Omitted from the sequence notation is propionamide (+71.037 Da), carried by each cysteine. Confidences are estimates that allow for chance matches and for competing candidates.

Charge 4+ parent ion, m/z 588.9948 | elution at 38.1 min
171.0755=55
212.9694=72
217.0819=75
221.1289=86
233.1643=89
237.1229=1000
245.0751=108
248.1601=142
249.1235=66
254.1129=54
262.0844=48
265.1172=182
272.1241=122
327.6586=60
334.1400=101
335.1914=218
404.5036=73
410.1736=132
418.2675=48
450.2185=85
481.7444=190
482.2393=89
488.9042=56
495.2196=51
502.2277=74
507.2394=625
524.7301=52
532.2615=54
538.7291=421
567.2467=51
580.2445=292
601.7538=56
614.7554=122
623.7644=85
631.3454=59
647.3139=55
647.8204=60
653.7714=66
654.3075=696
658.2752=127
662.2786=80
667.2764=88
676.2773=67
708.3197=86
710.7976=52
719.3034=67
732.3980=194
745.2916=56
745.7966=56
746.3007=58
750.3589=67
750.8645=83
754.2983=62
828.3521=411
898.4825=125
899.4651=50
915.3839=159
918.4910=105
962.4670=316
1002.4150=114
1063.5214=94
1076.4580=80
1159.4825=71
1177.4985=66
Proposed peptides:
#1 DELHHSGWNTCSSCFGDSTK [0.99]
Formula: C97H141N29O36S2
Calculated monoisotopic mass: 2351.9535 Da
Share of listed intensity explained: 46%
Cleavages seen: 13 of 19
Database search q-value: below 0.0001
Protein match: Methanethiol oxidase (SELENBP1, Q2KJ32)
Location: 70-89
Measured neutral mass: 2351.950 Da
Assignments:
171.0755=55 ?
212.9694=72 ?
217.0819=75 a2
221.1289=86 ?
233.1643=89 ?
237.1229=1000 ?
245.0751=108 b2
248.1601=142 y2
249.1235=66 ?
254.1129=54 ?
262.0844=48 int(CS)
265.1172=182 ?
272.1241=122 ?
327.6586=60 y6^2
334.1400=101 ?
335.1914=218 y3
404.5036=73 ?
410.1736=132 ?
418.2675=48 ?
450.2185=85 y4
481.7444=190 ?
482.2393=89 ?
488.9042=56 ?
495.2196=51 b4
502.2277=74 ?
507.2394=625 y5
524.7301=52 ?
532.2615=54 ?
538.7291=421 b9^2
567.2467=51 ?
580.2445=292 b10-18^2
601.7538=56 ?
614.7554=122 ?
623.7644=85 ?
631.3454=59 ?
647.3139=55 ?
647.8204=60 ?
653.7714=66 ?
654.3075=696 y6
658.2752=127 ?
662.2786=80 ?
667.2764=88 b11-18^2
676.2773=67 b11^2
708.3197=86 ?
710.7976=52 ?
719.3034=67 b6
732.3980=194 ?
745.2916=56 ?
745.7966=56 ?
746.3007=58 ?
750.3589=67 ?
750.8645=83 ?
754.2983=62 b13-18^2
828.3521=411 y7
898.4825=125 ?
899.4651=50 ?
915.3839=159 y8
918.4910=105 ?
962.4670=316 ?
1002.4150=114 y9
1063.5214=94 ?
1076.4580=80 b9
1159.4825=71 b10-18
1177.4985=66 b10

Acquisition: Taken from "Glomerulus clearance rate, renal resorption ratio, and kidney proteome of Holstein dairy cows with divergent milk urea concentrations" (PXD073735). The sample was taken from Bos taurus. The sample: strain: German Holstein; material: kidney cortex and medulla; medium: total mixed ration, 15% crude protein. The peptides result from digestion with trypsin. Which instrument? Q Exactive HF.